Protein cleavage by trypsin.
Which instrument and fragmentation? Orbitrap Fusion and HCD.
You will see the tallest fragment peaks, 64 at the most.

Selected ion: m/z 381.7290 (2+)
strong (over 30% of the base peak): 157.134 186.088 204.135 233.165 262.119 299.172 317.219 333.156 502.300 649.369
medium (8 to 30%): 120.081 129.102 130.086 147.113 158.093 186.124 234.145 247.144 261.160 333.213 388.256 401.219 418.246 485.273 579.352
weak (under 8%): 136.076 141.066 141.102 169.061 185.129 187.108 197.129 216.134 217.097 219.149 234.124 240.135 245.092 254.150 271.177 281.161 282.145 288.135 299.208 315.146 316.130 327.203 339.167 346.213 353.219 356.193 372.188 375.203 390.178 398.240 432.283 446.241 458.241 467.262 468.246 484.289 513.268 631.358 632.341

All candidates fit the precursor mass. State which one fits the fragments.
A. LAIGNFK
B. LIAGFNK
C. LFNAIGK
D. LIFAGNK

C, sequence LFNAIGK.

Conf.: near certain
Assigned peaks: 120.081: immonium F; 129.102: y1-H2O; 130.086: y1-NH3; 147.113: y1; 157.134: internal-AI-CO; 158.093: internal-NA-CO; 185.129: internal-AI; 186.088: internal-NA; 186.124: y2-H2O; 187.108: y2-NH3; 204.135: y2; 233.165: a2; 234.124: internal-FN-CO; 261.160: b2; 262.119: internal-FN; 299.172: internal-NAI; 299.208: y3-H2O; 317.219: y3; 333.156: internal-FNA; 356.193: internal-NAIG; 375.203: b3; 388.256: y4; 418.246: a4; 446.241: b4; 485.273: y5-NH3; 502.300: y5; 632.341: y6-NH3; 649.369: y6